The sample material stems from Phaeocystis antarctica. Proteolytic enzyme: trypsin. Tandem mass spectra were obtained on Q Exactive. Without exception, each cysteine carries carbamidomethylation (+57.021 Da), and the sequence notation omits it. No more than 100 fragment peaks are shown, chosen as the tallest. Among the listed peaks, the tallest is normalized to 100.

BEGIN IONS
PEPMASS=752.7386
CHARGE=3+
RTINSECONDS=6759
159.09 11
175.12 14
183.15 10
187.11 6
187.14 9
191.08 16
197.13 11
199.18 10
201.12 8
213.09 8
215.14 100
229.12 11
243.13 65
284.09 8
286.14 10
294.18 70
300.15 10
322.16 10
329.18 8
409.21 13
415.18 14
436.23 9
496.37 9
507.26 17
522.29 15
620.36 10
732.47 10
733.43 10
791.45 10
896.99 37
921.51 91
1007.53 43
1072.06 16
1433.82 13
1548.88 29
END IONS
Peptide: LEGDPLMIK(me3)GFYNTLLDFK (very weak)
Neutral mass: 2255.194 Da
Ion assignments: int(LD-CO) 201.12 | int(DP) 213.09 | a2 215.14 | int(LD) 229.12 | b2 243.13 | y2 294.18 | b3 300.15 | int(NTL) 329.18 | y3 409.21 | b4 415.18 | y8²⁺ 507.26 | y4 522.29 | y15²⁺ 921.51 | y17²⁺ 1007.53 | y18²⁺ 1072.06